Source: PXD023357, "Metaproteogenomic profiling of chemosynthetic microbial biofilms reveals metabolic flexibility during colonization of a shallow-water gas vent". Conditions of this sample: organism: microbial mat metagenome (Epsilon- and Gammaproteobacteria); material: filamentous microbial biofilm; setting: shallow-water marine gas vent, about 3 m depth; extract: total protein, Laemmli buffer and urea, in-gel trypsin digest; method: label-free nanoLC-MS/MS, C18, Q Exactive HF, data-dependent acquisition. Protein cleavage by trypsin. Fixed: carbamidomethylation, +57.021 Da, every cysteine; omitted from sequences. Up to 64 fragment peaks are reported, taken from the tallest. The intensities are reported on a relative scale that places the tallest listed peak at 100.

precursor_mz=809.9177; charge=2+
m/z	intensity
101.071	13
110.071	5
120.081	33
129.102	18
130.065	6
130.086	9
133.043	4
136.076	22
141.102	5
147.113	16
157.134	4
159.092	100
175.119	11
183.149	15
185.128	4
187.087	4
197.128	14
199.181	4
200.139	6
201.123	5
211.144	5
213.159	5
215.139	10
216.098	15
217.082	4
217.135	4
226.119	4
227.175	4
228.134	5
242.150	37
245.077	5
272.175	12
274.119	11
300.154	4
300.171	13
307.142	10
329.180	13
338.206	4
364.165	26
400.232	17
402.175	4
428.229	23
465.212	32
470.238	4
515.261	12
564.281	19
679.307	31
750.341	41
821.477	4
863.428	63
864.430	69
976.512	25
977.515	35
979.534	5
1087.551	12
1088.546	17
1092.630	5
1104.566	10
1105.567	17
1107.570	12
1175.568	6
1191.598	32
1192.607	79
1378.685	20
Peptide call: GALWSQILADVTGCK, probability 99%
Mods: only the fixed ones
Elemental formula: C71H115N19O22S
Calculated monoisotopic mass: 1617.8185 Da
Explained intensity: 66%
Backbone bonds with an ion: 12 of 14
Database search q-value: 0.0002
Explained peaks:
W immonium	159.092
y8+ isotope	864.430
y8+	863.428
y7+	750.341
b3+	242.150
y4+	465.212
y11+	1191.598
y6+	679.307
y3+	364.165
y9+	976.512
b4+	428.229
y5+	564.281
y1-H2O+	129.102
a4+	400.232
y1+	147.113
internal SQ	216.098
a2+	101.071
internal LW	300.171
internal SQI	329.180
b5+	515.261
y10-NH3+	1087.551
internal LW-CO	272.175
internal WS	274.119
y2+	307.142
y10+	1104.566
y1-NH3+	130.086
internal VT	201.123
internal AL	185.128
C(cam) immonium	133.043
internal IL-CO	199.181
internal LAD	300.154
internal WSQ	402.175
internal IL	227.175
internal AL-CO	157.134